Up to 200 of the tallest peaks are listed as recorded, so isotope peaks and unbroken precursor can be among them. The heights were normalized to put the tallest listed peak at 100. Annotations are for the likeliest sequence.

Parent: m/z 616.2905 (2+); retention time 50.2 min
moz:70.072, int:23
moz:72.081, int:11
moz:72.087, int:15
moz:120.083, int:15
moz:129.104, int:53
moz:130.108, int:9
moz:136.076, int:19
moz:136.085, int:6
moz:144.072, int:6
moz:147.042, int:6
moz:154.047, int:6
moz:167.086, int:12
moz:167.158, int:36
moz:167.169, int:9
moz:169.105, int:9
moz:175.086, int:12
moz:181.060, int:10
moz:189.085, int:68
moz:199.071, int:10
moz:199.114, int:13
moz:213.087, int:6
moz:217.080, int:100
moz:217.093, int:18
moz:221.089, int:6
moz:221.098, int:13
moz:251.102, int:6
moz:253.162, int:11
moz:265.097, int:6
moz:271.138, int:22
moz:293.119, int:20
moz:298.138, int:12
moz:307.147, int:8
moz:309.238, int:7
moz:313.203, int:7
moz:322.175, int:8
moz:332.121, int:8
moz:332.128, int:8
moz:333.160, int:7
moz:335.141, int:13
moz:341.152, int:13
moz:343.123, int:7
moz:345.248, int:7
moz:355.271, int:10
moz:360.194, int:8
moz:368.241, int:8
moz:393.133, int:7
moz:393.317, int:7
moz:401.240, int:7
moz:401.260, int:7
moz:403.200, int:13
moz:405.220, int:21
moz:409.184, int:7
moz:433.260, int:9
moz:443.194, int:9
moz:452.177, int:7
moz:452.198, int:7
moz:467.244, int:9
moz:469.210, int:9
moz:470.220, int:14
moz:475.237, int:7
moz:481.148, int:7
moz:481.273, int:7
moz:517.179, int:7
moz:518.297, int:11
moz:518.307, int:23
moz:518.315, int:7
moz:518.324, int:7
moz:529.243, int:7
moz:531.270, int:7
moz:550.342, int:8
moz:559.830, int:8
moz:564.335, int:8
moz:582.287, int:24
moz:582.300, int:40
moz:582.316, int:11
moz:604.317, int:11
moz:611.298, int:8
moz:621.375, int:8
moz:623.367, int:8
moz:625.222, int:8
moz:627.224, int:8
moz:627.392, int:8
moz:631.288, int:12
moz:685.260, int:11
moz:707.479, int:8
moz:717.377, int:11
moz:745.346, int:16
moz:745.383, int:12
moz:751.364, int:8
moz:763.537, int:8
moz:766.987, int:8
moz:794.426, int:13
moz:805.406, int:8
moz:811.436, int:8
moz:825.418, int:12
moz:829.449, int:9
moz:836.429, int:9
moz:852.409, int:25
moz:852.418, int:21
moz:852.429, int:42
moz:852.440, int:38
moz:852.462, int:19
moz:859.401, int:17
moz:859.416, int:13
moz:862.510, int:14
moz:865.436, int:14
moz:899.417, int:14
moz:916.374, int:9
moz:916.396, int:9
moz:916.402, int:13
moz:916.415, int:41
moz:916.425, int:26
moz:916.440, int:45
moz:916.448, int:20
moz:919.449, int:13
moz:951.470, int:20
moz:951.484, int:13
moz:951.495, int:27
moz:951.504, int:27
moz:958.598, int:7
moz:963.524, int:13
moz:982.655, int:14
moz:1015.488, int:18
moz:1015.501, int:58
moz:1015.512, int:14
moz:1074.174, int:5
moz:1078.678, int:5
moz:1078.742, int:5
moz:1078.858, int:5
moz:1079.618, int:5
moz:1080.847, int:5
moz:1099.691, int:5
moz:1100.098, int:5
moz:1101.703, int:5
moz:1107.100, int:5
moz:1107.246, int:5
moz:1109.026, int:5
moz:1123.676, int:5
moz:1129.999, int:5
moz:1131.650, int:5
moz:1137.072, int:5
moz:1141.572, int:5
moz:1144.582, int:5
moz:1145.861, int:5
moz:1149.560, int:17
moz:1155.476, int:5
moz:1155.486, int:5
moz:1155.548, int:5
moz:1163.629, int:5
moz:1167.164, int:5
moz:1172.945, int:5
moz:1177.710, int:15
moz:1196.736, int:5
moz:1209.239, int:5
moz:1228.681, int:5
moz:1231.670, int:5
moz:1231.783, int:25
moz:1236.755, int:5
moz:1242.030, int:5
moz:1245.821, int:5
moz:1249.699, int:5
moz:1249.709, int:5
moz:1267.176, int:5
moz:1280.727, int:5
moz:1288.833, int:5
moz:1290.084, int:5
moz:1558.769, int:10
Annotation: 217.08 = b2, 189.09 = a2, 1015.50 = y8, 916.44 = y7, 582.30 = y4, 852.44 = y7-64, 951.50 = y8-64, 518.31 = y4-64, 271.14 = int VGN, 136.08 = immonium Y, 745.35 = b7-18, 120.08 = immonium F, 899.42 = y7-17, 919.45 = b8, 859.42 = y6, 745.38 = y5, 298.14 = b3-18, 72.08 = immonium V, 199.07 = b2-18, 469.21 = b5-18, 452.20 = y3-17
Peptide: SEVGNYLRM(+15.99)F (firm)
Modifications: oxidation on M9; Formula: C54H82N14O17S; Calculated mass: 1230.5703 Da; Error: -3.1 ppm; Explained intensity: 28%; Bond coverage: 6 of 9; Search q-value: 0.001; Residues whose order the peaks leave open: S1-E2, L7-R8, M9-F10

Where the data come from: The sample comes from Homo sapiens. These peptides were analyzed without prior protease digestion. Instrument | TripleTOF 5600.